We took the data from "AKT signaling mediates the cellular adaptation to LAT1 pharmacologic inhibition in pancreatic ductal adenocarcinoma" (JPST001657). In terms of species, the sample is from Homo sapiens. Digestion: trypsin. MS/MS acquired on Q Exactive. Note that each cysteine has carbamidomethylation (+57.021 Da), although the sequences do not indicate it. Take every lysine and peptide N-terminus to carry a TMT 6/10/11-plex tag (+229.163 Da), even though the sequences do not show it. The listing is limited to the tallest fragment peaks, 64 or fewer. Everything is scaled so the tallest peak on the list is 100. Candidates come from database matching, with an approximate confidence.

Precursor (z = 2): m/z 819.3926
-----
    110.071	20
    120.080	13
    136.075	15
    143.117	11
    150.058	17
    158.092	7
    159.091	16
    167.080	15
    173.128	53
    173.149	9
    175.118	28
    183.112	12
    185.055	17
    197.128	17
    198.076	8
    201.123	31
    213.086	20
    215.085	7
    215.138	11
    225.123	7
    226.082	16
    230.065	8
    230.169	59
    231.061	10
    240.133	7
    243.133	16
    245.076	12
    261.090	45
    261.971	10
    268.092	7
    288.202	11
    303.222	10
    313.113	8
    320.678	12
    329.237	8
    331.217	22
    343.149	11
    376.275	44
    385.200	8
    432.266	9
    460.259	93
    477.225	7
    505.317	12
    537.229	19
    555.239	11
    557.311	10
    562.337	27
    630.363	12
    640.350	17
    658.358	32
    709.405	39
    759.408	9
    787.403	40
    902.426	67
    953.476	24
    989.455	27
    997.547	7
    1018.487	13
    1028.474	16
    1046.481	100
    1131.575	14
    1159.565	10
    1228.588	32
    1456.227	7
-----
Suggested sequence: TEPTEDSGISLEM
Match probability: 0.99
PTMs: only the fixed ones; Elemental formula: C65[13C]4H113N14[15N]O28S; Calculated mass: 1636.7705 Da; Precursor error: +0.1 ppm; Share of listed intensity explained: 61%; Backbone bonds with an ion: 10 of 12; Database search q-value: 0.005; Taxon: Homo sapiens; Observed mass: 1636.771 Da
Peaks accounted for:
-----
    110.071	20 none
    120.080	13 none
    136.075	15 none
    143.117	11 none
    150.058	17 y(1)
    158.092	7 none
    159.091	16 none
    167.080	15 none
    173.128	53 internal-IS-CO
    173.149	9 none
    175.118	28 none
    183.112	12 internal-IS-H2O
    185.055	17 none
    197.128	17 none
    198.076	8 none
    201.123	31 internal-IS
    213.086	20 none
    215.085	7 none
    215.138	11 internal-LE-CO
    225.123	7 internal-LE-H2O
    226.082	16 none
    230.065	8 none
    230.169	59 intact tag
    231.061	10 none
    240.133	7 none
    243.133	16 internal-LE
    245.076	12 internal-ED
    261.090	45 y(2)-H2O
    261.971	10 none
    268.092	7 none
    288.202	11 none
    303.222	10 a(1)
    313.113	8 none
    320.678	12 none
    329.237	8 none
    331.217	22 b(1)
    343.149	11 none
    376.275	44 none
    385.200	8 none
    432.266	9 a(2)
    460.259	93 b(2)
    477.225	7 none
    505.317	12 none
    537.229	19 none
    555.239	11 none
    557.311	10 b(3)
    562.337	27 none
    630.363	12 a(4)
    640.350	17 b(4)-H2O
    658.358	32 b(4)
    709.405	39 none
    759.408	9 a(5)
    787.403	40 b(5)
    902.426	67 b(6)
    953.476	24 none
    989.455	27 b(7)
    997.547	7 none
    1018.487	13 a(8)
    1028.474	16 b(8)-H2O
    1046.481	100 b(8)
    1131.575	14 a(9)
    1159.565	10 b(9)
    1228.588	32 b(10)-H2O
    1456.227	7 none
-----